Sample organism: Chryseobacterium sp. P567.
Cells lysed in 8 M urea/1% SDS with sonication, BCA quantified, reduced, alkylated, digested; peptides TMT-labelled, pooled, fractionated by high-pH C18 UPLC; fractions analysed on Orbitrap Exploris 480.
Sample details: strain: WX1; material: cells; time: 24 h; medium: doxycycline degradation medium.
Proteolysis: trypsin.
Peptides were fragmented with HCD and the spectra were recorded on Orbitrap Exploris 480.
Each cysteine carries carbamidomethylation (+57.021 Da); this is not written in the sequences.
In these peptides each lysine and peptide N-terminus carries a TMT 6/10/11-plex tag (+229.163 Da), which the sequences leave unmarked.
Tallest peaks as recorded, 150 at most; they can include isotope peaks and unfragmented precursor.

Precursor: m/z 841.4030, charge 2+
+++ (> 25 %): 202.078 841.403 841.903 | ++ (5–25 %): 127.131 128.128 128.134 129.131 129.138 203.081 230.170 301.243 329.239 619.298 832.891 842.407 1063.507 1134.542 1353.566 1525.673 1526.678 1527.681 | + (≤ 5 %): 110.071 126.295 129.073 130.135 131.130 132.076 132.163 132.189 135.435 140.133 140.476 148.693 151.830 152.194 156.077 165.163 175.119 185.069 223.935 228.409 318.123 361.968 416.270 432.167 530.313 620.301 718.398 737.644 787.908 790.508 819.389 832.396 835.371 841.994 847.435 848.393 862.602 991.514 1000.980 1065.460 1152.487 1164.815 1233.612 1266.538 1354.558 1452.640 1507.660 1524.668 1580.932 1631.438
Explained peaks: 175.119 [y1 +R], 619.298 [y5], 835.371 [y7 +TD], 1065.460 [y9 +TE], 1152.487 [y10 +S], 1266.538 [y11 +N], 1353.566 [y12 +S], 329.239 [b1 +V], 416.270 [b2 +S], 530.313 [b3 +N], 718.398 [b5 +ST], 847.435 [b6 +E], 1063.507 [b8 +TD], 1134.542 [b9 +A], 1233.612 [b10 +V], 318.123 [y2-NH3], 432.167 [y3-NH3], 301.243 [a1], 832.396 [precursor-H2O²⁺], 832.891 [precursor-NH3²⁺], 841.403 [precursor²⁺], 230.170 [whole tag], 127.131 [tag reporter], 128.128 [tag reporter], 128.134 [tag reporter], 129.131 [tag reporter], 129.138 [tag reporter], 130.135 [tag reporter], 131.130 [tag reporter], 620.301 [y5 isotope], 841.903 [precursor²⁺ isotope], 842.407 [precursor²⁺ 2nd isotope], 1354.558 [y12 isotope]
Proposed peptide: VSNSTETDAVNCR, probability 0.99
Mods: only the fixed ones; Elemental formula: C63[13C]4H113N20[15N]O27S; Calculated mass: 1680.7940 Da; Backbone bonds with an ion: 10 of 12; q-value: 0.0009; Neutral mass: 1680.791 Da; Order taken from the database: T7-D8, N11-C12